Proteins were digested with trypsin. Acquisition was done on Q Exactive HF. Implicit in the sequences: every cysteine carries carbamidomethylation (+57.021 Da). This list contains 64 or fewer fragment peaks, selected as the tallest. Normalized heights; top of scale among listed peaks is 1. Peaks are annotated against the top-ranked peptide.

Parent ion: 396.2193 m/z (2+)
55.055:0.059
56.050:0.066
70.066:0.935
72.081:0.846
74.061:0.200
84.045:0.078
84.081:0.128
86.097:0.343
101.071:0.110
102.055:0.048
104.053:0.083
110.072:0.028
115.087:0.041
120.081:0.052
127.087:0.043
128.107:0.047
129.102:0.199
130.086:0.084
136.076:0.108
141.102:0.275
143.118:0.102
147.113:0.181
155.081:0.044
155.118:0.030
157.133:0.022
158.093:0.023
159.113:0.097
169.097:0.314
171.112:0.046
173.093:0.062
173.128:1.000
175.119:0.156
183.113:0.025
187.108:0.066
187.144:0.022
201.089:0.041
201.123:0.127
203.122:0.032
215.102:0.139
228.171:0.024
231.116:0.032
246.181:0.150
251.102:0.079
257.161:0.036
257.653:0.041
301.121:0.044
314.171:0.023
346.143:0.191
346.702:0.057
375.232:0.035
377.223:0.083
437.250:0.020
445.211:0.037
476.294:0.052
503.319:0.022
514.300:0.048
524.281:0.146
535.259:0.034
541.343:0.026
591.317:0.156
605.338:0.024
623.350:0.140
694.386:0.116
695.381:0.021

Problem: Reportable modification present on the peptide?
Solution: No, nothing to report.

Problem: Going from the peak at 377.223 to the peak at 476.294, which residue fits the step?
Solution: Spacing 99.071 -> valine (V), residue mass 99.068.

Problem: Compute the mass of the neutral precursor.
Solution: First m/z − 1.00728, then × 2: 790.424 Da.

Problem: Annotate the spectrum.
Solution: 72.081 imm(V), 74.061 a1, 84.081 imm(K-NH3), 104.053 imm(M), 129.102 y1-H2O, 130.086 y1-NH3, 147.113 y1, 173.128 a2, 183.113 b2-H2O, 201.123 b2, 228.171 y2-H2O, 246.181 y2, 314.171 VDV internal, 346.143 DVM internal, 377.223 y3, 445.211 VDVM internal, 476.294 y4, 591.317 y5

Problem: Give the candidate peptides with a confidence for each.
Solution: TVDVMVK
Reliability: secure

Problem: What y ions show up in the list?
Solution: y1, y2, y3, y4 and y5.

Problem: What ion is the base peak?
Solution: m/z 173.128, ion a2, the first 2 residues (TV), charge 1+, minus CO.

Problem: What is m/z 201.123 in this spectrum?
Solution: The ion b2 accounts for m/z 201.123: the first 2 residues (TV), charge 1+.

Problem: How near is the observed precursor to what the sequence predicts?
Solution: We calculate m/z 396.2202, so the error is -2.3 ppm.